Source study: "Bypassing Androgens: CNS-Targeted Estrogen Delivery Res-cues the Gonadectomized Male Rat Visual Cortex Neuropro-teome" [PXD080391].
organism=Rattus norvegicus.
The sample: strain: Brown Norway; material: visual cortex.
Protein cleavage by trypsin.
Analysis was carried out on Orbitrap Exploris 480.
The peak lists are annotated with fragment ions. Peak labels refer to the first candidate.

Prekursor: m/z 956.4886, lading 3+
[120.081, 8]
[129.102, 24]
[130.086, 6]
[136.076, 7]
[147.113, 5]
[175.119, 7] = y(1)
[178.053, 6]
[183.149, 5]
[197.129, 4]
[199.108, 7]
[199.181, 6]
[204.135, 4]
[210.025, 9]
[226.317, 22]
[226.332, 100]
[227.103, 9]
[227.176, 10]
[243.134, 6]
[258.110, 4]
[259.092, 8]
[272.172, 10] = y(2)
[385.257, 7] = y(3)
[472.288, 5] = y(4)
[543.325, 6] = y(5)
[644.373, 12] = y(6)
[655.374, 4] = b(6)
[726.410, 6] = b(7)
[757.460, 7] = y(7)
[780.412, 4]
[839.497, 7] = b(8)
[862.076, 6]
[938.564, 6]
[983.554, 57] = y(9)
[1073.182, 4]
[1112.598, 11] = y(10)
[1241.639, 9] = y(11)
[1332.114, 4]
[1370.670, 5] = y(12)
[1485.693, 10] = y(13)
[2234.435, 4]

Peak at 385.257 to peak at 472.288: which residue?
Spacing 87.031 -> serine (S), residue mass 87.032.

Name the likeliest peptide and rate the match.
{"IKQADVALLEETADEEEPELTASLPR": "firm"}

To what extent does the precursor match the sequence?
Calc. m/z 956.4889, error -0.3 ppm.